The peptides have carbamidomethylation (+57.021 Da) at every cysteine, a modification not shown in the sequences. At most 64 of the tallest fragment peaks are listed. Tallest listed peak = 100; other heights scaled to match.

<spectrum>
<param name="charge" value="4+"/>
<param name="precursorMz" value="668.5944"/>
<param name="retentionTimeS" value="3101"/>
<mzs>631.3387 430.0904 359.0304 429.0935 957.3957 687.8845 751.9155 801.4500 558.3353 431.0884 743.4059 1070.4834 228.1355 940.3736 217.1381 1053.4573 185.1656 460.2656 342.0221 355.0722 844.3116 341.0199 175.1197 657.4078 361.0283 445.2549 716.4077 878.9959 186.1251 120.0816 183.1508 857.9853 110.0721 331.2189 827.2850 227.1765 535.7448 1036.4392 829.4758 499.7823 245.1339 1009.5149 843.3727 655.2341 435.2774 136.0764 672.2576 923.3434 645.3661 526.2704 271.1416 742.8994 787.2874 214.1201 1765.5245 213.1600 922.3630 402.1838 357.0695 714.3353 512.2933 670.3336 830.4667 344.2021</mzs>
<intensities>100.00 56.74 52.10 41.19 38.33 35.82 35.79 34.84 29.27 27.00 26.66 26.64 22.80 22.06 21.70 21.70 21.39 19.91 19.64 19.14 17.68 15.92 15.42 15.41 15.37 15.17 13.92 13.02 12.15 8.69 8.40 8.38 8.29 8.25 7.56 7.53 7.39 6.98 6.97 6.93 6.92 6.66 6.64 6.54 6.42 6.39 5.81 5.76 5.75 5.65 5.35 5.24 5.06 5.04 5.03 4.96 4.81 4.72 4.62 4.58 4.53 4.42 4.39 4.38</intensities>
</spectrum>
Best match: NNDDNVDGLLVQLPLPEHIDERR [99%]
Mods: none
Calculated mass: 2670.3362 Da
Error: +4.6 ppm
Explained intensity: 52%
Cleavages seen: 12 of 22
Species: Homo sapiens
Measured neutral mass: 2670.348 Da
Order not shown by the fragments: N1-V6, P14-L15, P16-D20
Annotated peaks:
m/z 175.1197: y(1)
m/z 331.2189: y(2)
m/z 460.2656: y(3)
m/z 526.2704: y(8)(2+)
m/z 631.3387: y(10)(2+)
m/z 687.8845: y(11)(2+)
m/z 751.9155: y(12)(2+)
m/z 801.4500: y(13)(2+)
m/z 857.9853: y(14)(2+)
m/z 672.2576: b(6)
m/z 787.2874: b(7)
m/z 844.3116: b(8)
m/z 957.3957: b(9)
m/z 1070.4834: b(10)
m/z 742.8994: y(12)-18(2+)
m/z 743.4059: y(12)-17(2+)
m/z 655.2341: b(6)-17
m/z 827.2850: b(8)-17
m/z 940.3736: b(9)-17
m/z 1053.4573: b(10)-17
m/z 185.1656: internal LV-28
m/z 186.1251: internal NV-28
m/z 213.1600: internal LV
m/z 214.1201: internal NV
m/z 227.1765: internal LL
m/z 228.1355: internal VQ
m/z 110.0721: H immonium

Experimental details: Material from Homo sapiens was analysed. Fragmented by HCD.